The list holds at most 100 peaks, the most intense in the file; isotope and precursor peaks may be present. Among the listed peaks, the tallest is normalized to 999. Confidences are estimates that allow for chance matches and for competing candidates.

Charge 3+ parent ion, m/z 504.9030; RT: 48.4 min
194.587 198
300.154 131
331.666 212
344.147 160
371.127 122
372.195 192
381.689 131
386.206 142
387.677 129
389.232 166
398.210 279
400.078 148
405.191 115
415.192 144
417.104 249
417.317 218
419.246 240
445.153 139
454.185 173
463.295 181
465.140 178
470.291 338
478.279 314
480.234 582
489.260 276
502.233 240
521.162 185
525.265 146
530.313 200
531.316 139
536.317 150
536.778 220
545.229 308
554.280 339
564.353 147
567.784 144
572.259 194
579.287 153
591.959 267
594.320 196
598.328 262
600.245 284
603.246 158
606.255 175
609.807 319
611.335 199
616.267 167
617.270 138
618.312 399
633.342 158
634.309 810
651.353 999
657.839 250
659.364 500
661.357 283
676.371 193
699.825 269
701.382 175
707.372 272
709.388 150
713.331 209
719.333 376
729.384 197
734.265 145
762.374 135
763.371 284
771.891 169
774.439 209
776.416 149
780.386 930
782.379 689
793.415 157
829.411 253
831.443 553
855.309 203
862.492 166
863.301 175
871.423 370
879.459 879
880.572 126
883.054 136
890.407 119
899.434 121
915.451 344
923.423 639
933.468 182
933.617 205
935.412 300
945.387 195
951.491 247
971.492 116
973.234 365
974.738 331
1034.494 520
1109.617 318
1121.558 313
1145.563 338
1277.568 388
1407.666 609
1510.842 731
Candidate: NM(+31.99)QDLVEDFKNK (prob. 80%)
Observed mass: 1511.687 Da
Fragment assignments: y6-H2O^2 381.689; b4 521.162; y4 536.317; y9^2 554.280; y10-NH3^2 609.807; y10^2 618.312; y5-H2O 633.342; y5-NH3 634.309; y5 651.353; y11^2 699.825; y6-H2O 762.374; y6-NH3 763.371; y6 780.386; y7 879.459

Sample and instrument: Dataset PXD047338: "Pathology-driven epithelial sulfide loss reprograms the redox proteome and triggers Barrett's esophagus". The sample originates from Homo sapiens. Conditions of this sample: material: esophageal biopsy. The enzyme used for digestion was trypsin. Instrument of acquisition: timsTOF Pro 2.